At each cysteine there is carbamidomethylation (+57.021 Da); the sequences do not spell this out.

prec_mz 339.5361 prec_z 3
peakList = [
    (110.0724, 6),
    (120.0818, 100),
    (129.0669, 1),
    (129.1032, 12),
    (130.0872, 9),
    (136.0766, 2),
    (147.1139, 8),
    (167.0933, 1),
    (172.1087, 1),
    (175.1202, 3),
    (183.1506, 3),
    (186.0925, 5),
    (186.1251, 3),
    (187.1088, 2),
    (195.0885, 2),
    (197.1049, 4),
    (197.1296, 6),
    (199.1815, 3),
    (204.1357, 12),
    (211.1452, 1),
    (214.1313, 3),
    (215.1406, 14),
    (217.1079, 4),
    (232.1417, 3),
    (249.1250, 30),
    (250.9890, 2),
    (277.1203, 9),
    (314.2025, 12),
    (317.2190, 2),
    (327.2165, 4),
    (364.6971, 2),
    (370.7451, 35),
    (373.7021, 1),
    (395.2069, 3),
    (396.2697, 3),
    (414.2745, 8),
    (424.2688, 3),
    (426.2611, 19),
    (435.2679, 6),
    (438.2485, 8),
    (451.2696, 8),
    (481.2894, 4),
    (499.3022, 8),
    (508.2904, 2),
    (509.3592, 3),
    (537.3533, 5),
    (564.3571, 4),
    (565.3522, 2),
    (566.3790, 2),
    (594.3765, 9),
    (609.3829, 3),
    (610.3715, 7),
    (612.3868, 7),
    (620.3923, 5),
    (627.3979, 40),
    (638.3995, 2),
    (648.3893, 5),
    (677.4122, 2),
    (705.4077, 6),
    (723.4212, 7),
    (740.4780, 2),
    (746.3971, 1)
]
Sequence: FEIGRPLGK
Conf.: secure, 99%
Modifications: none
Matched intensity: 67%
Bond coverage: 7 of 8
Peak annotations: [(120.0818, "imm. F"), (627.3979, "y_6"), (370.7451, "y_7++"), (249.1250, "a_2"), (426.2611, "y_8-H2O++"), (204.1357, "y_2"), (314.2025, "y_6++"), (129.1032, "y_1-H2O"), (130.0872, "y_1-NH3"), (277.1203, "b_2"), (147.1139, "y_1"), (414.2745, "y_4"), (610.3715, "y_6-NH3"), (435.2679, "y_8++"), (327.2165, "int(IGR)"), (186.1251, "y_2-H2O"), (214.1313, "int(GR)"), (183.1506, "int(PL-CO)"), (424.2688, "int(IGRP)"), (740.4780, "y_7"), (187.1088, "y_2-NH3"), (317.2190, "y_3"), (211.1452, "int(PL)")]

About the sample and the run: Sample origin: Homo sapiens. The spectra were recorded with HCD fragmentation.